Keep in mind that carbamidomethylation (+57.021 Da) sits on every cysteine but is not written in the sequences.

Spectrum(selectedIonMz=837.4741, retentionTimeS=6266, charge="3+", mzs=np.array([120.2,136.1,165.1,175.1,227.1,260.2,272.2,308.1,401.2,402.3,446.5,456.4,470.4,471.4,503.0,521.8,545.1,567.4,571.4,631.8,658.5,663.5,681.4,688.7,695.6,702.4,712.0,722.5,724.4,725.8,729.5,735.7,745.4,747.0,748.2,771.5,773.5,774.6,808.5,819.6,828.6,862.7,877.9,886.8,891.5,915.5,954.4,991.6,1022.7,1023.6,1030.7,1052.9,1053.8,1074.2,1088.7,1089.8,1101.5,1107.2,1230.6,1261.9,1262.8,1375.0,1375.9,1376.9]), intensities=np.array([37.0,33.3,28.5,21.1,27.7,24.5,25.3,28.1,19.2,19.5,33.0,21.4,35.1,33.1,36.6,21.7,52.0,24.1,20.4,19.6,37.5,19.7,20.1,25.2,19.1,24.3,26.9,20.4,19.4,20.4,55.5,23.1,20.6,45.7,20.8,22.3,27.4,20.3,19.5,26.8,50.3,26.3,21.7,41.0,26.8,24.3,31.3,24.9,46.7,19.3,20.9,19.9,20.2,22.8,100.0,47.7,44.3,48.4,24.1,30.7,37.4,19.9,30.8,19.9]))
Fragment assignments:
| m/z | ion |
|---|---|
| 175.1 | y(1)+ +R |
| 862.7 | y(7)+ |
| 991.6 | y(8)+ +E |
| 1088.7 | y(9)+ +P |
| 545.1 | y(9)++ |
| 1375.9 | y(12)+ +SAE |
| 688.7 | y(12)++ |
| 745.4 | y(13)++ +L |
| 402.3 | b(3)+ +KLC |
| 808.5 | b(7)+ |
| 1022.7 | b(9)+ +TL |
| 712.0 | b(13)++ |
| 891.5 | b(8)-H2O+ |
| 136.1 | imm. Y |
| 1023.6 | b(9)+ isotope |
| 1089.8 | y(9)+ isotope |
| 1376.9 | y(12)+ isotope |
Putative peptide: KLCPPLVTLLSAEPEIQYVALR [90%]
Formula: C115H192N28O32S
Calculated mass: 2509.3978 Da
Matched intensity: 30%
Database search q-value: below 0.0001
From protein: AP complex subunit beta (TGME49_240870, S8GQ34)
Protein positions: 285-306
Species: Toxoplasma gondii
Residues the ladder does not order: K1-C3, P4-V7, T8-L9, S11-E13, I16-L21

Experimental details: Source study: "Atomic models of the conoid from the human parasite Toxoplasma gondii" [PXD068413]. Origin (species): Toxoplasma gondii. The digestion used trypsin. Source instrument: Orbitrap Eclipse. MS2 resolution: low (0.5 m/z tolerance).